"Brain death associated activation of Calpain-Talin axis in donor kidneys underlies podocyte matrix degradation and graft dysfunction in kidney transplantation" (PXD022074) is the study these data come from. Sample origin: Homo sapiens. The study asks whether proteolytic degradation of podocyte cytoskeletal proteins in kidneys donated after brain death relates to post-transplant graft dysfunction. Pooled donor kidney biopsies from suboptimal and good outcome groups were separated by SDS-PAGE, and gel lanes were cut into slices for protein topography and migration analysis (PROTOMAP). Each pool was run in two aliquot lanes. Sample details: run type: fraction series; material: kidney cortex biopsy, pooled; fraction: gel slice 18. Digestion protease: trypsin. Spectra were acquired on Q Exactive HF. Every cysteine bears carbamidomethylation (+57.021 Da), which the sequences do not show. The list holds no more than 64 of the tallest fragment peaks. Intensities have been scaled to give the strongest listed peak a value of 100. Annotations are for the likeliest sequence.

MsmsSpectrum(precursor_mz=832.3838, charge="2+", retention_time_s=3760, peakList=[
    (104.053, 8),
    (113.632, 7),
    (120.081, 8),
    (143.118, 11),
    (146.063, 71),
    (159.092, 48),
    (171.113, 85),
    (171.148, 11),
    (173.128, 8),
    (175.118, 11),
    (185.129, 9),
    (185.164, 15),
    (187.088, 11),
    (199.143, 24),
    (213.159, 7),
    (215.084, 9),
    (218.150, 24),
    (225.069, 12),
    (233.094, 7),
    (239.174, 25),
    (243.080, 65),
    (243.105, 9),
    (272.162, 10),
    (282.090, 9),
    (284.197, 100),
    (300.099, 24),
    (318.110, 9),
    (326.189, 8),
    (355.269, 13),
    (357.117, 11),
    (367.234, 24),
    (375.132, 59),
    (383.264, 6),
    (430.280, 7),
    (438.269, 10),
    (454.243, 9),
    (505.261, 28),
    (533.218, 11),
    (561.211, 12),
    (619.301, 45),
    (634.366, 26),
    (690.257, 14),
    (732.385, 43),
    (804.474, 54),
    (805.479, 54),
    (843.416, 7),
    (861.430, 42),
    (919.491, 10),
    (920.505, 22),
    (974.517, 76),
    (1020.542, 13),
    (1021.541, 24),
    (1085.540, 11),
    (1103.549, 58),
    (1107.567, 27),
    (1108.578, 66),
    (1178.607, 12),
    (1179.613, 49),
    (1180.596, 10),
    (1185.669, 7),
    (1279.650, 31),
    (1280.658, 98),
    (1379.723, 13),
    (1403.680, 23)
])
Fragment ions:
* 218.150 = y2+ +AK
* 505.261 = y5+ +GTE
* 619.301 = y6+ +N
* 732.385 = y7+ +L
* 861.430 = y8+ +E
* 974.517 = y9+ +L
* 1103.549 = y10+ +E
* 1403.680 = y13+ +GGW
* 318.110 = b3+ +(+26.02)-M(+15.99)SG
* 375.132 = b4+ +G
* 561.211 = b5+ +W
* 690.257 = b6+ +E
* 843.416 = y8-H2O+
* 1085.540 = y10-H2O+
* 243.080 = b2-H2O+
* 300.099 = b3-H2O+
* 357.117 = b4-H2O+
* 146.063 = a1+
* 233.094 = a2+
* 533.218 = a5+
* 104.053 = imm(M)
* 159.092 = imm(W)
Candidate peptides: {"(+26.02)-M(+15.99)SGGWELELNGTEAK": "85%", "another sequence or form": "15%"}
PTMs: an acetaldehyde adduct on the N-terminus and oxidation on M1
Calculated mass: 1662.7559 Da
Error: -1.7 ppm
Matched intensity: 42%
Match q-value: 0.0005
From protein: Complement component 1 Q subcomponent-binding protein, mitochondrial (C1QBP, Q07021)
Order taken from the database: M1-S2, G11-E13, A14-K15